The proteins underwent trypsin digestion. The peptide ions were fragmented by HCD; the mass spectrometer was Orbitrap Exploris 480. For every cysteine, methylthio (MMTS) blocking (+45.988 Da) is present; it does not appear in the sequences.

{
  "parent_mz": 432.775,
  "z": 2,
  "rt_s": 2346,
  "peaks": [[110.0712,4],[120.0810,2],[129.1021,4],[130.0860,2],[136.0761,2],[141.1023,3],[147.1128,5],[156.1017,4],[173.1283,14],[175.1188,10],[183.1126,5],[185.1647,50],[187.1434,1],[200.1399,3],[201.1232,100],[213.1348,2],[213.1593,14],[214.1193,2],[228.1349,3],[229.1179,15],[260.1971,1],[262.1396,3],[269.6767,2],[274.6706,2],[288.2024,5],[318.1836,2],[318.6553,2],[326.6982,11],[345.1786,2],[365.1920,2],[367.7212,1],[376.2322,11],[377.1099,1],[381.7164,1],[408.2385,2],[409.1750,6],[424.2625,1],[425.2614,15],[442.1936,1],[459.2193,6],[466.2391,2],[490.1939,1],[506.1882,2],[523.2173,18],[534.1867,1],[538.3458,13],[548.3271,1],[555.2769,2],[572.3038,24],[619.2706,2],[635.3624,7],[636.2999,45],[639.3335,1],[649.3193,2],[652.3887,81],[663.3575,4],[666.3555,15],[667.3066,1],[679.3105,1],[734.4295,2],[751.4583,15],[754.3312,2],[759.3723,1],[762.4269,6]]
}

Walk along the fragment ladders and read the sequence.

Precursor m/z 432.775 at 2+ works out to 863.535 Da neutral mass.

From the C-terminus, the y series, with water plus one proton (19.018) as its origin:
y1 175.1188: +156.1010 = R
y2 288.2024: +113.0836 = L/I
y3 425.2614: +137.0590 = H
y4 538.3458: +113.0844 = L/I
y5 652.3887: +114.0429 = N
y6 751.4583: +99.0696 = V
Subtracting the last y ion from MH+: 113.08 = L/I

The peptide comes out as LVNLHLR, calculated mass 863.534 Da. These steps cannot tell L from I.

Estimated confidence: confident, 99%
What each peak is:
* 110.0712 = H immonium
* 175.1188 = y1
* 185.1647 = a2
* 200.1399 = int. NL-CO
* 213.1593 = b2
* 214.1193 = int. VN
* 228.1349 = int. NL
* 269.6767 = y4++
* 288.2024 = y2
* 318.1836 = y5-NH3++
* 326.6982 = y5++
* 365.1920 = int. NLH
* 367.7212 = y6-NH3++
* 376.2322 = y6++
* 408.2385 = y3-NH3
* 424.2625 = precursor-NH3++
* 425.2614 = y3
* 538.3458 = y4
* 635.3624 = y5-NH3
* 652.3887 = y5
* 734.4295 = y6-NH3
* 751.4583 = y6